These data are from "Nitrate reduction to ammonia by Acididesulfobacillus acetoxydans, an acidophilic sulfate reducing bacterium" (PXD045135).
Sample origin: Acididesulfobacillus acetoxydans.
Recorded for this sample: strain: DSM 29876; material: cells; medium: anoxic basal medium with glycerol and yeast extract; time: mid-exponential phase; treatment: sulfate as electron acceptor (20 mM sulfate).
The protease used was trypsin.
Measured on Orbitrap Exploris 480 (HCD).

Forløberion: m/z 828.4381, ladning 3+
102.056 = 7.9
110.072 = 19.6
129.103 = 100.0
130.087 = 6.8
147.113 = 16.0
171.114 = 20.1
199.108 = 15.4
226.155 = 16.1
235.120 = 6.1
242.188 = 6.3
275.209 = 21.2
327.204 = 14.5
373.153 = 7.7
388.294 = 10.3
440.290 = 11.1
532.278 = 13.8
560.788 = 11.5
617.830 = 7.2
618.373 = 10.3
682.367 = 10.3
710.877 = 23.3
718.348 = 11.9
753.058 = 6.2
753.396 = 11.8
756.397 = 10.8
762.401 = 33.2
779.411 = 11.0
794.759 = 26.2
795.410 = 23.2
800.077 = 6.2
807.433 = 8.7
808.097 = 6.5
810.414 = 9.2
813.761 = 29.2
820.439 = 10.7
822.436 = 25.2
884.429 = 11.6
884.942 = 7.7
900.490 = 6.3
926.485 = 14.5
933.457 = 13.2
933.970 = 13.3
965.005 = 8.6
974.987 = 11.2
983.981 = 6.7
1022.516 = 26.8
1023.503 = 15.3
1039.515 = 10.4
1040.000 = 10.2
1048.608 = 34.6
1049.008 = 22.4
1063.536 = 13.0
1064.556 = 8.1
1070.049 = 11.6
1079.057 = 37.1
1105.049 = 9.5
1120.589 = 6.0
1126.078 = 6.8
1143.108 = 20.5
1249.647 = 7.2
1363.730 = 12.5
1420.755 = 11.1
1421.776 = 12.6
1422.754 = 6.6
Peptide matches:
#1 TPKLDELEHGPW(+31.99)PSFVTEIKK (prob. 90%)
PTMs: dioxidation on W12
Formula: C114H175N27O35
Precursor mass error: +7.3 ppm
Cleavages seen: 13 of 20
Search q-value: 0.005
Protein match: Sulfite reductase (NADPH) (DEACI_0668, A0A8S0W6P1)
Position in protein: 6-26
Organism: Acididesulfobacillus acetoxydans
Precursor neutral mass: 2482.292 Da
Residues whose order the peaks leave open: T1-P2, E6-E8, P11-W12, P13-V16
Fragment assignments:
ion	m/z
y1-18	129.103
y18(2+)	1079.057
y9	1048.608
y19(3+)	762.401
y17(2+)	1022.516
prec-18(3+)	822.436
y12(2+)	710.877
y2	275.209
y19(2+)	1143.108
a2	171.114
H immonium	110.072
internal PK	226.155
y1	147.113
b2	199.108
b3	327.204
b8	926.485
b9(2+)	532.278
b16(2+)	933.457
b9	1063.536
y11	1363.730
b12(2+)	718.348
y18-18(2+)	1070.049
b10(2+)	560.788
b17-18(2+)	974.987
y12	1420.755
b4	440.290
y13(2+)	779.411
b18-18(2+)	1039.515
y3	388.294
y11(2+)	682.367
b18-17(2+)	1040.000
b19(2+)	1105.049
y16(2+)	965.005
E immonium	102.056
internal GPW(+31.99)	373.153
y10-17	1249.647
y1-17	130.087
b17(2+)	983.981
internal KL	242.188